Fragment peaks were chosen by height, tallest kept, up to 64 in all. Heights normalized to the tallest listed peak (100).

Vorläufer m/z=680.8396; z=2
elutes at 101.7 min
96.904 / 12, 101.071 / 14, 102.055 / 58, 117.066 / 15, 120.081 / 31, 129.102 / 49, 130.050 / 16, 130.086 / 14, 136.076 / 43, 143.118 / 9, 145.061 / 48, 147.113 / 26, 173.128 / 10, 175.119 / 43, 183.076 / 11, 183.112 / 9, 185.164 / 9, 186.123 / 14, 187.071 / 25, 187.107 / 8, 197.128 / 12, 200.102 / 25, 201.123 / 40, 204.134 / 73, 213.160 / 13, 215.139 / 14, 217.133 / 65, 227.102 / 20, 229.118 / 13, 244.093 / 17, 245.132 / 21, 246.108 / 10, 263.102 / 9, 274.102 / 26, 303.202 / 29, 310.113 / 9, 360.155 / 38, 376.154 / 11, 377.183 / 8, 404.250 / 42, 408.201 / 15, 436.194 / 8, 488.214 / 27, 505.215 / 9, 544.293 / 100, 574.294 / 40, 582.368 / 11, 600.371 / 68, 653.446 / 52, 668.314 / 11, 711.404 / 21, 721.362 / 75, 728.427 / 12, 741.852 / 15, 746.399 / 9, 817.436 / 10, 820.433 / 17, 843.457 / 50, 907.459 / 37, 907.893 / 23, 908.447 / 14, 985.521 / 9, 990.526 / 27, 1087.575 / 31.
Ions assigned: 147.113 is y1; 204.134 is y2; 303.202 is y3; 404.250 is y4; 600.371 is y6; 728.427 is y7; 843.457 is y8; 990.526 is y9; 1087.575 is y10; 544.293 is y10 2+; 274.102 is b3; 129.102 is y1-H2O; 130.086 is y1-NH3; 186.123 is y2-H2O; 187.107 is y2-NH3; 711.404 is y7-NH3; 246.108 is a3; 360.155 is int(DPF); 488.214 is int(PFDQ); 101.071 is immonium Q; 120.081 is immonium F
Call: TGDPFDQPVTVGK
Chance of being right: 0.99
Molecular formula: C60H93N15O21 | Calculated monoisotopic mass: 1359.6670 Da | Precursor mass error: -1.8 ppm | Order not fixed by the main ion series: T1-D3, P8-V9

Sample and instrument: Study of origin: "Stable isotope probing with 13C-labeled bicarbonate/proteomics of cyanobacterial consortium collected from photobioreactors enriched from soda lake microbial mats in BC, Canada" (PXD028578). Sample details: organism: cyanobacterial consortium (Candidatus Phormidium alkaliphilum with heterotrophic bacteria); material: cell pellet; treatment: 13C-bicarbonate (2% 13C); setting: stirred photobioreactor, 16:8 h light:dark. Peptides were produced with trypsin as the protease. The spectra come from Q Exactive, and fragmentation was by HCD.